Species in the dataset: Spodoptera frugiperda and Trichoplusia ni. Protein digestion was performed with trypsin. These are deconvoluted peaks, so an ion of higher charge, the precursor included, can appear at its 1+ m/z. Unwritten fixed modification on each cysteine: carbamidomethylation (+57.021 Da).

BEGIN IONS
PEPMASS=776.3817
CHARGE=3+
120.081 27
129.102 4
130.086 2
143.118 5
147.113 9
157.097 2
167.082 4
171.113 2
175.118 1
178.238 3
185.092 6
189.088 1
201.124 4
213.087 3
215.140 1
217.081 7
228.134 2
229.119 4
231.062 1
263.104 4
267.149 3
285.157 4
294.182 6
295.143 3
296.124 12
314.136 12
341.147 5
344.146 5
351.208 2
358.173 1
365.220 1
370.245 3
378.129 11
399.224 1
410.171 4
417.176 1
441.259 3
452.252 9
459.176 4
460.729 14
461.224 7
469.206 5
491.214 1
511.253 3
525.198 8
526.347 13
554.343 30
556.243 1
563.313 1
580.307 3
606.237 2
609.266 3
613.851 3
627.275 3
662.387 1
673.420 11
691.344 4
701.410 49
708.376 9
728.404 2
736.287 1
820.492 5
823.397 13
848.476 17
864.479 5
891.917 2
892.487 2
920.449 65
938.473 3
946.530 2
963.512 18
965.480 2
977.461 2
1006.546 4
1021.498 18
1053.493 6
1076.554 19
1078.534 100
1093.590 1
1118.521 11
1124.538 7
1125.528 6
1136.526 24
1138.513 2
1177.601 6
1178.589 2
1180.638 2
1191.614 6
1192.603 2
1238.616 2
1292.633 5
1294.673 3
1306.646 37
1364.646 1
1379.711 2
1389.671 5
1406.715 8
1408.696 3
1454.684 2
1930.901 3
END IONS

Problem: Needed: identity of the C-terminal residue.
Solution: K, that is, lysine.

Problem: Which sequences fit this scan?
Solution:
  RGLGGIFFDDLDTPDQQSAFK | very strong, 99%

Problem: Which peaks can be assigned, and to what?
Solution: {"120.08": "imm. F", "129.10": "y(1)-H2O+", "130.09": "y(1)-NH3+", "143.12": "int. GL-CO", "147.11": "y(1)+", "171.11": "int. GL", "185.09": "int. PD-CO", "189.09": "int. DT-CO", "201.12": "int. DL-CO", "213.09": "int. PD", "217.08": "int. DT", "228.13": "int. GLG", "229.12": "int. DL", "231.06": "int. DD", "263.10": "int. FD", "267.15": "int. FF-CO", "285.16": "int. GLGG", "294.18": "y(2)+", "295.14": "int. FF", "296.12": "int. DTP-H2O", "314.14": "int. DTP", "341.15": "int. PDQ", "344.15": "int. DDL", "351.21": "b(7)++", "365.22": "y(3)+", "378.13": "int. FDD", "410.17": "int. FFD", "441.26": "b(5)+", "452.25": "y(4)+", "459.18": "int. DDLD", "460.73": "y(8)++", "469.21": "int. PDQQ", "491.21": "int. FDDL", "511.25": "y(9)++", "525.20": "int. FFDD", "526.35": "a(6)+", "554.34": "b(6)+", "580.31": "y(5)+", "627.28": "int. PDQQSA", "673.42": "a(7)+", "691.34": "y(6)-NH3+", "701.41": "b(7)+", "708.38": "y(6)+", "823.40": "y(7)+", "848.48": "b(8)+", "920.45": "y(8)+", "963.51": "b(9)+", "1021.50": "y(9)+", "1078.53": "b(10)+", "1118.52": "y(10)-H2O+", "1136.53": "y(10)+", "1191.61": "b(11)+", "1306.65": "b(12)+", "1364.65": "y(12)+"}

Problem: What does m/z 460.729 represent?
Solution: m/z 460.729 is y(8)++: the last 8 residues (PDQQSAFK), charge 2+.

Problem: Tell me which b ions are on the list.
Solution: b5, b6, b7, b8, b9, b10, b11 and b12.

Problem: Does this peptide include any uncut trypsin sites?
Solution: 1 missed, following R1.

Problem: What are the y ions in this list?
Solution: y1, y2, y3, y4, y5, y6, y7, y8, y9, y10 and y12.